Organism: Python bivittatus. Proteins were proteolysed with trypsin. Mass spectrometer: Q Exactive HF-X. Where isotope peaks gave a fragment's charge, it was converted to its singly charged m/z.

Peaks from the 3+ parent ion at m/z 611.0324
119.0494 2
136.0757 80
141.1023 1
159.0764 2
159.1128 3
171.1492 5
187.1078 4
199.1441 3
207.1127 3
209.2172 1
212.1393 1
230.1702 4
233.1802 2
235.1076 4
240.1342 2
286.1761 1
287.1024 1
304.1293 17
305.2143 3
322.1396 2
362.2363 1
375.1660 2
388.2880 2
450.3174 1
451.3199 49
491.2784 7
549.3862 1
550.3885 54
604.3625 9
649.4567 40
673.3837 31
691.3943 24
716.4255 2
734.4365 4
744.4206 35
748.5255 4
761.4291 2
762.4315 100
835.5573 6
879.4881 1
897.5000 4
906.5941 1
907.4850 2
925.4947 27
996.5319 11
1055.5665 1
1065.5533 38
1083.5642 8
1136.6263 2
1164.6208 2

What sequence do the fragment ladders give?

Precursor m/z = 611.0324, charge = 3+, neutral mass = 1830.075 Da.

The y ions, taken from the C-terminus, build up from water plus a proton (19.018):
y1 451.3199: +432.3021 = K(+304.21)
y2 550.3885: +99.0686 = V
y3 649.4567: +99.0682 = V
y4 748.5255: +99.0688 = V
y5 835.5573: +87.0318 = S
y6 906.5941: +71.0368 = A
Last y ion to MH+: 924.49 = a stretch that the mass alone does not identify

b ladder from the N-terminus, baseline proton = 1.007:
b1 362.2363: +361.2290 = G with the terminal +304.21
b2 491.2784: +129.0421 = E
b3 604.3625: +113.0841 = L/I
b4 691.3943: +87.0318 = S
b5 762.4315: +71.0372 = A
b6 925.4947: +163.0632 = Y
b7 996.5319: +71.0372 = A
b8 1083.5642: +87.0323 = S

The matched peptide is (+304.21)-GELSAYASVVVK(+304.21), calculated mass 1830.075 Da. The mass differences alone cannot distinguish L from I.

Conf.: very strong, 99%
Fragment annotation:
y1	451.32
y2	550.39
y3	649.46
y4	748.53
y5	835.56
y6	906.59
b1	362.24
b2	491.28
b3	604.36
b4	691.39
b5	762.43
b6	925.49
b7	996.53
b8	1083.56
b4-H2O	673.38
b5-H2O	744.42
b6-H2O	907.49
b8-H2O	1065.55
b9-H2O	1164.62
a5	734.44
a6	897.50
a8	1055.57
SA internal	159.08
SV-CO internal	159.11
VV-CO internal	171.15
SV internal	187.11
VV internal	199.14
AY-CO internal	207.11
AY internal	235.11
SVV internal	286.18
SAY-H2O internal	304.13
SAY internal	322.14
imm Y	136.08
cleaved tag	305.21